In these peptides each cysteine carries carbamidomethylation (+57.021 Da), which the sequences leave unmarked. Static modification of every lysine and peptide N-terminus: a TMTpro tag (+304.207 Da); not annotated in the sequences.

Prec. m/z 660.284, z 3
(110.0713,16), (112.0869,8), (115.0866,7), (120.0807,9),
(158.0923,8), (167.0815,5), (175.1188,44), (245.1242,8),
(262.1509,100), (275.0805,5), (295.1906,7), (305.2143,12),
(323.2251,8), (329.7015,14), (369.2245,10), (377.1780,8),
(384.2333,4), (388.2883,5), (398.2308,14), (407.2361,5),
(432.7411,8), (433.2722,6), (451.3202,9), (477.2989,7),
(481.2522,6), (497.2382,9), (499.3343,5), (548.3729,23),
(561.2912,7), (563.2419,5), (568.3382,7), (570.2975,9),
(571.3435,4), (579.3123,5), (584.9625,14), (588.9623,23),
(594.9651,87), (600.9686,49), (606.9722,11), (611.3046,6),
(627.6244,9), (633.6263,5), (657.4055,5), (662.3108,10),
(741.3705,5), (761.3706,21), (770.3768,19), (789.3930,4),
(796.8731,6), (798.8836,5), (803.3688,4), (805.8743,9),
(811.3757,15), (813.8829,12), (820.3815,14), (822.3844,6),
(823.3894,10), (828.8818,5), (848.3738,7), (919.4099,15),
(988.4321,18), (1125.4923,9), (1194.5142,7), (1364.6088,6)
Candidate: QRS(+79.97)HS(+79.97)AGEVGEDSR 99%
Modified residues: phosphorylation on S3 and phosphorylation on S5
Chemical formula: C66[13C]7H122N24[15N]2O34P2
Calculated monoisotopic mass: 1977.8268 Da
Bonds covered: 9 of 13
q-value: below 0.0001
Taxon: Homo sapiens
Stretches of unproven order: S3-S5, G7-E8, G10-E11
Peak assignments: 175.1188 y1; 262.1509 y2; 377.1780 y3; 563.2419 y5; 662.3108 y6; 848.3738 y8; 919.4099 y9; 433.2722 b1; 295.1906 b2 2+; 158.0923 y1-NH3; 245.1242 y2-NH3; 988.4321 y10-H3PO4; 1125.4923 y11-H3PO4; 329.7015 b3-H3PO4 2+; 398.2308 b4-H3PO4 2+; 627.6244 precursor-H3PO4 3+; 110.0713 imm. H; 112.0869 imm. R-NH3; 305.2143 tag ion

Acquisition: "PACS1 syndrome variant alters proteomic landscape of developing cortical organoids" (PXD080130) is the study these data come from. The sample was obtained from Homo sapiens. The sample: material: cortical organoids. The sample was digested using trypsin. Tandem mass spectra were obtained on Orbitrap Fusion Lumos by means of HCD fragmentation.